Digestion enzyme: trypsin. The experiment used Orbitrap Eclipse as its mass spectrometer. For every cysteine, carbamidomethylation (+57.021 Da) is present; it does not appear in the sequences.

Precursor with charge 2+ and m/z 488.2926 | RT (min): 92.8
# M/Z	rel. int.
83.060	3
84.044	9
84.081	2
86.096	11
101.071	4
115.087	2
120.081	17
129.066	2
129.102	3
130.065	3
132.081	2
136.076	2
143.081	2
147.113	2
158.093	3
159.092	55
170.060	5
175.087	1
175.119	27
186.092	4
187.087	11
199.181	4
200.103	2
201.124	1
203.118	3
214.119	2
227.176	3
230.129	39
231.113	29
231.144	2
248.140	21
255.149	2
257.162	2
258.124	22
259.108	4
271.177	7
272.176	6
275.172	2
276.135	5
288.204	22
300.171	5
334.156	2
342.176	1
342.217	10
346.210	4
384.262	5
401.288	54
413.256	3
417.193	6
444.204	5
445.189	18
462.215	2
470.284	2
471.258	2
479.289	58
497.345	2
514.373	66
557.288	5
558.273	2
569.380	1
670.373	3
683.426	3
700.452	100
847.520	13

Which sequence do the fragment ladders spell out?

Converting the precursor at m/z 488.2926 (2+) to neutral mass gives 974.571 Da.

Starting from water plus a proton (19.018), the y series reads from the C-terminus:
y1 175.119: +156.101 = R
y2 288.204: +113.085 = L/I
y3 401.288: +113.084 = L/I
y4 514.373: +113.085 = L/I
y5 700.452: +186.079 = W
y6 847.520: +147.068 = F
MH+ exceeds the last y ion by 128.06, corresponding to Q

The b ions, taken from the N-terminus, build up from a proton (1.007):
b2 276.135: +275.128 = a mass that would fit F + Q, or K + M(+15.99)
b3 462.215: +186.080 = W

The matched sequence, QFWLLLR, has a theoretical mass of 974.570 Da. These steps cannot tell L from I.

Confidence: confident
Fragment assignments:
84.044	imm. Q-NH3
86.096	imm. L/I
101.071	a(1)
120.081	imm. F
158.093	y(1)-NH3
159.092	imm. W
175.119	y(1)
199.181	internal LL-CO
227.176	internal LL
248.140	a(2)
258.124	b(2)-H2O
259.108	b(2)-NH3
271.177	y(2)-NH3
272.176	internal WL-CO
276.135	b(2)
288.204	y(2)
300.171	internal WL
334.156	internal FW
342.217	y(5)-NH3++
384.262	y(3)-NH3
401.288	y(3)
413.256	internal WLL
444.204	b(3)-H2O
445.189	b(3)-NH3
462.215	b(3)
479.289	prec-H2O++
497.345	y(4)-NH3
514.373	y(4)
557.288	b(4)-H2O
558.273	b(4)-NH3
670.373	b(5)-H2O
683.426	y(5)-NH3
700.452	y(5)
847.520	y(6)